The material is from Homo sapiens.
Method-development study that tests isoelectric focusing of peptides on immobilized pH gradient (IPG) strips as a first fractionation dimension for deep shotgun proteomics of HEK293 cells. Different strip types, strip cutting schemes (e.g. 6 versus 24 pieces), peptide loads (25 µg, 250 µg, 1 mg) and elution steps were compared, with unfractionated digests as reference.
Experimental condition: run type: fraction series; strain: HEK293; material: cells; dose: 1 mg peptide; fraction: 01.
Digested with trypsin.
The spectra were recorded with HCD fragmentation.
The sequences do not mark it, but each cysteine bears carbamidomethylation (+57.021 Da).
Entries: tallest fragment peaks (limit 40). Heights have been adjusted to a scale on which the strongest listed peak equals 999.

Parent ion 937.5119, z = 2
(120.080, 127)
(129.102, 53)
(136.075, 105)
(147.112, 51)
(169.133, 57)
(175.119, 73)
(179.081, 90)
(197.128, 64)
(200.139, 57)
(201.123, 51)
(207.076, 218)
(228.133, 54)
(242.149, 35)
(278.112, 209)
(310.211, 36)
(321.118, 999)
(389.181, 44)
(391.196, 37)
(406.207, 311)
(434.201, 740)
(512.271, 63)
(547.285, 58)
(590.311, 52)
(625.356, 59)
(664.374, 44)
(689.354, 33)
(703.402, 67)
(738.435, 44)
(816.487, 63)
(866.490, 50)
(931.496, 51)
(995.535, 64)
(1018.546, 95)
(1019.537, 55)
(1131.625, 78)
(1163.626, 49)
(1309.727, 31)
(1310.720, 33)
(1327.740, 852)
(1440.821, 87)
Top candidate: (+43.01)-YNIIPVLSDILQESVK [99%]
Modified residues: carbamylation on the N-terminus | Elemental formula: C85H140N20O27 | Precursor error: -5.6 ppm | Explained intensity: 84% | Bonds covered: 10 of 15 | Order not fixed by the main ion series: P5-V6, S8-D9, Q12-V15
Annotated peaks:
| m/z | ion |
|---|---|
| 321.118 | b2 |
| 1327.740 | y12 |
| 434.201 | b3 |
| 406.207 | a3 |
| 207.076 | b1 |
| 136.075 | Imm-Y |
| 1018.546 | y9 |
| 179.081 | a1 |
| 1440.821 | y13 |
| 1131.625 | y10 |
| 703.402 | y6 |
| 197.128 | int. PV |
| 512.271 | int. PVLSD |
| 816.487 | y7 |
| 625.356 | int. PVLSDI |
| 547.285 | b4 |
| 169.133 | int. PV-CO |
| 200.139 | int. NI-CO |
| 228.133 | int. NI |
| 129.102 | y1-H2O |
| 590.311 | y5 |
| 147.112 | y1 |
| 201.123 | int. LS |
| 664.374 | y12^2 |
| 310.211 | int. IPV |
| 242.149 | int. LQ |
| 1310.720 | y12-NH3 |
| 1309.727 | y12-H2O |